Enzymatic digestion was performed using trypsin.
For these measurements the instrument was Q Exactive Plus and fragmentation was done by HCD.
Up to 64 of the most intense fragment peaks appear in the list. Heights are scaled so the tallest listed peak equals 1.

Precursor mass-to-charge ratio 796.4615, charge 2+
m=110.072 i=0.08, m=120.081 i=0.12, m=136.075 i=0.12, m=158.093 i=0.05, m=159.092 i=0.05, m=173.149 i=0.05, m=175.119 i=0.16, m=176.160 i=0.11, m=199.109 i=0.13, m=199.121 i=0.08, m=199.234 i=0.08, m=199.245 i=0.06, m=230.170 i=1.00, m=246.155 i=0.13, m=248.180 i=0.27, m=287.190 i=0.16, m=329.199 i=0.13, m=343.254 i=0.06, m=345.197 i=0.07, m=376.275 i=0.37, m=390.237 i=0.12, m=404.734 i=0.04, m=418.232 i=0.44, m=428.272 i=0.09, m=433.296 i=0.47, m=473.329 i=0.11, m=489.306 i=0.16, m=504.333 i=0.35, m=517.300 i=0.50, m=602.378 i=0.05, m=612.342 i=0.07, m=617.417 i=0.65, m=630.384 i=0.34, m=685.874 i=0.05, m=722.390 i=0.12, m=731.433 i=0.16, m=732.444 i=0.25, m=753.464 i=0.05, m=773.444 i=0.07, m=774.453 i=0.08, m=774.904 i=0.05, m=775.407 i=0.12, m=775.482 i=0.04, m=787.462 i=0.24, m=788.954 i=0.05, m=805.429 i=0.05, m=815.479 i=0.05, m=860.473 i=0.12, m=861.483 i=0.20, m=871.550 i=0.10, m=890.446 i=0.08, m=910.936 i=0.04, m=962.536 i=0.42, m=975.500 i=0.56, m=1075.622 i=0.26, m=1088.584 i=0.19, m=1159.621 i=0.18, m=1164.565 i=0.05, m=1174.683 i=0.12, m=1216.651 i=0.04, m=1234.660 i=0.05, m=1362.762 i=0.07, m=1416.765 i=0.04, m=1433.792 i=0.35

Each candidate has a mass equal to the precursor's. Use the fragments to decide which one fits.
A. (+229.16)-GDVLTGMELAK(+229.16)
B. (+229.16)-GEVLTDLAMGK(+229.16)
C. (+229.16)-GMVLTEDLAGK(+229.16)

C. Per candidate, the matched b and y ions number 3 for A, 5 for B and 19 for C.

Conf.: very strong, 99%
Labelled peaks:
- 230.170: cleaved tag
- 287.190: b1
- 376.275: y1
- 390.237: a2
- 418.232: b2
- 433.296: y2
- 489.306: a3
- 504.333: y3
- 517.300: b3
- 617.417: y4
- 630.384: b4
- 731.433: b5
- 732.444: y5
- 860.473: b6
- 861.483: y6
- 962.536: y7
- 975.500: b7
- 1075.622: y8
- 1088.584: b8
- 1159.621: b9
- 1174.683: y9
- 1216.651: b10